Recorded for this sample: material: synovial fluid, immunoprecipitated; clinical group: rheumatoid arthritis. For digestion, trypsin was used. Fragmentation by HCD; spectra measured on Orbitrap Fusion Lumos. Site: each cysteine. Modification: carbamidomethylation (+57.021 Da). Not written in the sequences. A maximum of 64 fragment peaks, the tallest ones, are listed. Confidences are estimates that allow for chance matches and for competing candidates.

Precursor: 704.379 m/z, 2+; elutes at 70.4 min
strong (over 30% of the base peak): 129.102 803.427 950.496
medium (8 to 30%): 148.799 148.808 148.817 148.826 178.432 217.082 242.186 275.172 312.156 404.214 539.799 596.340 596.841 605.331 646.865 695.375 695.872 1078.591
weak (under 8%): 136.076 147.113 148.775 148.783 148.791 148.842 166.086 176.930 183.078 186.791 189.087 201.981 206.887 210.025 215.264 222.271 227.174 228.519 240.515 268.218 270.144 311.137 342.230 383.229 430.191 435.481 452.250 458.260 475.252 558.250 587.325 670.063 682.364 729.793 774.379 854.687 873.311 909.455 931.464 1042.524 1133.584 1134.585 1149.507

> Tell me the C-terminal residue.
That is lysine (K).

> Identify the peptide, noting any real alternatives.
DTLKFVTQAEGAK (0.99)

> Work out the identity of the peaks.
y1 = 147.113, y3 = 275.172, y4 = 404.214, y5 = 475.252, y8 = 803.427, y9 = 950.496, y10 = 1078.591, y10++ = 539.799, y11++ = 596.340, y12++ = 646.865, b2 = 217.082, b4 = 458.260, b5 = 605.331, b10 = 1133.584, y1-H2O = 129.102, b3-H2O = 312.156, b5-H2O = 587.325, a2 = 189.087, p-H2O++ = 695.375, p-NH3++ = 695.872, internal LK = 242.186, internal TQAE = 430.191, y11++ isotope = 596.841, b10 isotope = 1134.585

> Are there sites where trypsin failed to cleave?
1 missed: after K4.